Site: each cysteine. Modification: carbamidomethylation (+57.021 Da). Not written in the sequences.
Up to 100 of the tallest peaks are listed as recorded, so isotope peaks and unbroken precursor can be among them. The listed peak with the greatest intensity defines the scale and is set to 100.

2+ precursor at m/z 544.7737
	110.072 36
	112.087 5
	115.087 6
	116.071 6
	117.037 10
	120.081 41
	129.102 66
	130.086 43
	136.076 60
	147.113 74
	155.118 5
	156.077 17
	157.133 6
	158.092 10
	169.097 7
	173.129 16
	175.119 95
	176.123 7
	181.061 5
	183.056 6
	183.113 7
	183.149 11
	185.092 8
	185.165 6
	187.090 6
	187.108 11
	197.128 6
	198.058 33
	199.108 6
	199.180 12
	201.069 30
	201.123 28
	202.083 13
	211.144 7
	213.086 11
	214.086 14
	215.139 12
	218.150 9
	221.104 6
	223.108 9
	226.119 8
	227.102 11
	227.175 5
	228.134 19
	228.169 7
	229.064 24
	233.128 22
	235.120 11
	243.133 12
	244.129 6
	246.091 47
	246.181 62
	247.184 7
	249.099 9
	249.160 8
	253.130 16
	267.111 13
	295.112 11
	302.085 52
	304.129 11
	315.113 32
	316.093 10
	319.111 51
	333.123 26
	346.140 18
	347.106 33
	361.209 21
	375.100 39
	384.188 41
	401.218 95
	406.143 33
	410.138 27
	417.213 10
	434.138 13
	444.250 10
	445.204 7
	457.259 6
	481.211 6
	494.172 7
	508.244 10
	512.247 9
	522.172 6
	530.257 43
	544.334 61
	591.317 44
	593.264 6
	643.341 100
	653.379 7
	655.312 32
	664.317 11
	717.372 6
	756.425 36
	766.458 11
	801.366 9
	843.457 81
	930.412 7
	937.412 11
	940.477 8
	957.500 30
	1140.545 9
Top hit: MNSLLEPER, firm
Modifications: none
Molecular formula: C45H77N13O16S
Share of listed intensity explained: 33%
Observed mass: 1087.533 Da
Fragment assignments:
- 112.087: imm. R-NH3
- 158.092: y1-NH3
- 175.119: y1
- 176.123: y1 M+1
- 229.064: b2-NH3
- 246.091: b2
- 315.113: b3-H2O
- 316.093: b3-NH3
- 333.123: b3
- 384.188: y3-NH3
- 401.218: y3
- 512.247: y4-H2O
- 530.257: y4
- 643.341: y5
- 756.425: y6
- 843.457: y7
- 940.477: y8-NH3
- 957.500: y8

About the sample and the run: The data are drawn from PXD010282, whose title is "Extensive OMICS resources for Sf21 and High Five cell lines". Species listed for the study: Spodoptera frugiperda and Trichoplusia ni. Protein digestion was performed with trypsin. Charge deconvolution was applied to those fragments whose charge was readable.